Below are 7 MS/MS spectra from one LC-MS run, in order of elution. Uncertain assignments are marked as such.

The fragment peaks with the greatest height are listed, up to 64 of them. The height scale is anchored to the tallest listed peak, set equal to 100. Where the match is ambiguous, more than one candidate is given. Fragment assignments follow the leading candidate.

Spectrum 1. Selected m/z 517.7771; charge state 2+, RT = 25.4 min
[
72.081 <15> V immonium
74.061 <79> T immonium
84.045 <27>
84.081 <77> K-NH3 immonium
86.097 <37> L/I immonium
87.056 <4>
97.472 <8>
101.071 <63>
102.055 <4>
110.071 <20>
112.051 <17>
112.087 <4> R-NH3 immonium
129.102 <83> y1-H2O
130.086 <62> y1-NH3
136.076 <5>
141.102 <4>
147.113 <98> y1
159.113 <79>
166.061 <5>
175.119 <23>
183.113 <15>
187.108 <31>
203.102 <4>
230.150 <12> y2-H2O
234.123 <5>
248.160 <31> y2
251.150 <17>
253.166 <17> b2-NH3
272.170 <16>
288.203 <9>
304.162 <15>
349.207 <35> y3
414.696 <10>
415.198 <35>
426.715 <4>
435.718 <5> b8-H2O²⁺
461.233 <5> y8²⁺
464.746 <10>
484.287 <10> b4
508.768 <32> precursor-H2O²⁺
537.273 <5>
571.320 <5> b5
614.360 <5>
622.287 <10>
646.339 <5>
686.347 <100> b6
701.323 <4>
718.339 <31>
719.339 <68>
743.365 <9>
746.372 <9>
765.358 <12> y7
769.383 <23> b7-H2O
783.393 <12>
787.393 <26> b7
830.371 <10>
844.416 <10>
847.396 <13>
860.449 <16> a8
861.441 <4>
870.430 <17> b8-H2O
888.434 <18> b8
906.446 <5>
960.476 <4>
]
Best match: IRN[+0.9840]VSDTTK 0.95
Chemical formula: C42H75N13O17
Calculated monoisotopic mass: 1033.5404 Da

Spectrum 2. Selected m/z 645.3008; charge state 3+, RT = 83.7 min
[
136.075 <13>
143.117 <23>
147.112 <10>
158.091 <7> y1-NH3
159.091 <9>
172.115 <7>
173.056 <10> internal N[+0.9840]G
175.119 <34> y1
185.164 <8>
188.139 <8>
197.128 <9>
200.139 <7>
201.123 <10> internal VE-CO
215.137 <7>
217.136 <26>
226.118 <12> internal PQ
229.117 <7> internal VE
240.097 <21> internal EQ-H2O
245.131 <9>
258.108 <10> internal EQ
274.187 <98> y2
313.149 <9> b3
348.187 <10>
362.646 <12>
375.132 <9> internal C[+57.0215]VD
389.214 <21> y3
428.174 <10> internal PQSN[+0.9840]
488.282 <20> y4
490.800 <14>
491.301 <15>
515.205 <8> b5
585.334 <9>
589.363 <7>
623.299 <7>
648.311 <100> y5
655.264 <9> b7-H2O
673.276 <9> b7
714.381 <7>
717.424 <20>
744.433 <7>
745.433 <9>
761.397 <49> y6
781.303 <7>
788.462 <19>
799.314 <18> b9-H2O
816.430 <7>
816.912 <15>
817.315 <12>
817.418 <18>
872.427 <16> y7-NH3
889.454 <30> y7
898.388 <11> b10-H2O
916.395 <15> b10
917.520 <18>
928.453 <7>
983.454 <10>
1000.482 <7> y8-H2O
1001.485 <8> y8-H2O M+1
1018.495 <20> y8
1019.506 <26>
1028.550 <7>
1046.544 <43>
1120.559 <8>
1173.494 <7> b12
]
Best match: SPQSN[+0.9840]GTSGVEQIC[+57.0215]VDVR 0.95
Chemical formula: C77H128N24O32S
Calculated monoisotopic mass: 1932.8847 Da

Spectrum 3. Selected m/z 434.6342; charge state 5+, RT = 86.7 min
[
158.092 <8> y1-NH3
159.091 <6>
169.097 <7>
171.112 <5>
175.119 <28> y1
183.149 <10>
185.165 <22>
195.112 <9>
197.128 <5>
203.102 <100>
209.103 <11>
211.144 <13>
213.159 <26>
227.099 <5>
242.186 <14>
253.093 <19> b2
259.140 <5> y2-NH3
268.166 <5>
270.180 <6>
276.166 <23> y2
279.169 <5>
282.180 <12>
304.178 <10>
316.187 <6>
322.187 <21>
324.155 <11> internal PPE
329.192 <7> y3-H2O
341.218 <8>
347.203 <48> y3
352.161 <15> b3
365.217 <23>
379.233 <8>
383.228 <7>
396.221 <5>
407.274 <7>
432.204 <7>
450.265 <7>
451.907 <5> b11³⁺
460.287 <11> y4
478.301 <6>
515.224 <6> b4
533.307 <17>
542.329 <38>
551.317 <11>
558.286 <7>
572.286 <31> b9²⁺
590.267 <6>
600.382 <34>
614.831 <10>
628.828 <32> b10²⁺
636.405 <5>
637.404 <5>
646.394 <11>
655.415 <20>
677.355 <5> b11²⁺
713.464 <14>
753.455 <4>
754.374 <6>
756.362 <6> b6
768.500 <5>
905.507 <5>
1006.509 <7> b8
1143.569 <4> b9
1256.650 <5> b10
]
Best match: DHVYLQLHHLPPEQLATR with an M+2 precursor 0.95
Chemical formula: C98H151N29O27
Calculated monoisotopic mass: 2166.1334 Da

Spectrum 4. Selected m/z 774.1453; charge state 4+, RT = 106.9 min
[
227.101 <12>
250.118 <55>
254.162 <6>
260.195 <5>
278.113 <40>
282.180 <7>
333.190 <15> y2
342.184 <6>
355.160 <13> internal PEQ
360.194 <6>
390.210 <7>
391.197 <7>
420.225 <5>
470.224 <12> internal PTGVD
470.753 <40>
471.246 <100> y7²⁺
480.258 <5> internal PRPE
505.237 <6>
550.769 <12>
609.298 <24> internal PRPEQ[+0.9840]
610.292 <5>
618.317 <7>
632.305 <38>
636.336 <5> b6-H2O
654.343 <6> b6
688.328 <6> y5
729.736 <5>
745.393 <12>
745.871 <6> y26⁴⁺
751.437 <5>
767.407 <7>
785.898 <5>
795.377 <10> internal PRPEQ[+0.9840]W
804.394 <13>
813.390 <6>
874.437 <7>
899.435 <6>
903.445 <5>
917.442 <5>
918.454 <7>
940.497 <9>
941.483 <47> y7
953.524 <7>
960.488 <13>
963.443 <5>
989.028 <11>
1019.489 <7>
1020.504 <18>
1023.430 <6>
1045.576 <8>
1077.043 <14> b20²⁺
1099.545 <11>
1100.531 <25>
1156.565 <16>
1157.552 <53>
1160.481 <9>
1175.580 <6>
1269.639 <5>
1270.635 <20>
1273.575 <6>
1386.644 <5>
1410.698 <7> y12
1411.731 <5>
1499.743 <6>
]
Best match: IPEQSVLLLHAC[+57.0215]AHNPTGVDPRPEQ[+0.9840]WK 0.55

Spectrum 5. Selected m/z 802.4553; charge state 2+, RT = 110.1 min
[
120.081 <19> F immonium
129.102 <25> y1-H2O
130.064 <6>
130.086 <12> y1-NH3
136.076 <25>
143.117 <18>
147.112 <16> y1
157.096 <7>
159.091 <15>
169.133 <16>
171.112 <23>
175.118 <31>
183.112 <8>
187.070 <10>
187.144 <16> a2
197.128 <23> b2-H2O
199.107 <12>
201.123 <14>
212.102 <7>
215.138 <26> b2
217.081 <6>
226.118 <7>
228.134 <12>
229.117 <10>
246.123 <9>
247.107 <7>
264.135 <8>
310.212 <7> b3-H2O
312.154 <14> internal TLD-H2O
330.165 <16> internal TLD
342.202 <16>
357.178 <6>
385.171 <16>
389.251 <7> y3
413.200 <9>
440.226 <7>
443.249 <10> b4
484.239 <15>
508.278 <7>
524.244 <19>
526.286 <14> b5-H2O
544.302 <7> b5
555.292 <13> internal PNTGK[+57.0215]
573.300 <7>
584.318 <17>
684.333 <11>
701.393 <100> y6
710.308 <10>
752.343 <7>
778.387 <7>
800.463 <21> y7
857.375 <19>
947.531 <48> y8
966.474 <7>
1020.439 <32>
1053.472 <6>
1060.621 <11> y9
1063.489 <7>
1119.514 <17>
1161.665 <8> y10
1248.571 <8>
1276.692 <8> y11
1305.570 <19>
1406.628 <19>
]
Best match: LTLDTIFVPNTGK[+57.0215]K 0.75

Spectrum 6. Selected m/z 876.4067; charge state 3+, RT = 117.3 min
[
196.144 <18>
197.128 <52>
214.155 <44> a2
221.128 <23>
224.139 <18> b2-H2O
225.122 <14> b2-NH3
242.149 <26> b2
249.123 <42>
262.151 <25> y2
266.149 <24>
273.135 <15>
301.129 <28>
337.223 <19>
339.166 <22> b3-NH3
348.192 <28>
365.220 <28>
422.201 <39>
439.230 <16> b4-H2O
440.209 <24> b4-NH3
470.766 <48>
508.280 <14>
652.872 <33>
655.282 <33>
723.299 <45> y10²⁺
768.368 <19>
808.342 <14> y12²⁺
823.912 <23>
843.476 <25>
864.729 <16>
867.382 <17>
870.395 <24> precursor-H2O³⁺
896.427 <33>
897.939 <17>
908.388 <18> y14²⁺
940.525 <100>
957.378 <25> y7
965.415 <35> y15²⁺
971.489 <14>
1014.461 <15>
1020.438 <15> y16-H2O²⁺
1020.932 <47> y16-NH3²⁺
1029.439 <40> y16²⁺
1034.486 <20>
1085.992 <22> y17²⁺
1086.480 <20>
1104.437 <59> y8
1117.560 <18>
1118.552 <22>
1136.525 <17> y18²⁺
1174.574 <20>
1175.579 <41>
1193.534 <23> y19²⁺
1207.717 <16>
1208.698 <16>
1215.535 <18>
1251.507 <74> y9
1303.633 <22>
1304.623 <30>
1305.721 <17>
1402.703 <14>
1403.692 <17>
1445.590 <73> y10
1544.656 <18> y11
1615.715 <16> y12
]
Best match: QLNTIQNAEAVH[+57.0215]FFC[+57.0215]NYEESR 0.90
Chemical formula: C113H167N33O38S
Calculated monoisotopic mass: 2626.1870 Da

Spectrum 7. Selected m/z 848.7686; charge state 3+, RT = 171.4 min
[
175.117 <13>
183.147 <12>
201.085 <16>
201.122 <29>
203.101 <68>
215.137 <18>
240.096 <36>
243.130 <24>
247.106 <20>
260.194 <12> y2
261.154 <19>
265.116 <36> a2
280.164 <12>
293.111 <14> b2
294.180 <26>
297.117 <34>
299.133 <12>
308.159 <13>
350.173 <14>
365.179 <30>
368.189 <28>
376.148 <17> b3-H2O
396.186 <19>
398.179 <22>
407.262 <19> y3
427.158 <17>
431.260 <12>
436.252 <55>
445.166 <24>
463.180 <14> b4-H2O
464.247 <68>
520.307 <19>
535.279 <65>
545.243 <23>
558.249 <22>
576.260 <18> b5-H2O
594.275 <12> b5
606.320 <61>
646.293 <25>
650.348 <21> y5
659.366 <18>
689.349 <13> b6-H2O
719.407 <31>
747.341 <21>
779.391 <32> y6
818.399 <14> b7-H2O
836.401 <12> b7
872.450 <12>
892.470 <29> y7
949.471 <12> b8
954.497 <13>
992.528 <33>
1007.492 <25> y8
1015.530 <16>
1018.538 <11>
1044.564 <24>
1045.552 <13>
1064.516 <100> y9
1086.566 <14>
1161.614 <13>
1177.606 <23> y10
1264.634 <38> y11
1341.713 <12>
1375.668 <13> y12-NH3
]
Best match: EYTSLIELTTQSLGDLEDQFLK with an M+1 precursor 0.99
Chemical formula: C113H179N25O41
Calculated monoisotopic mass: 2542.2690 Da

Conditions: The specimen is from Mus musculus. Conditions of this sample: genotype: wild type. Proteins were proteolysed with trypsin. Recorded with HCD fragmentation (instrument: Q Exactive Plus).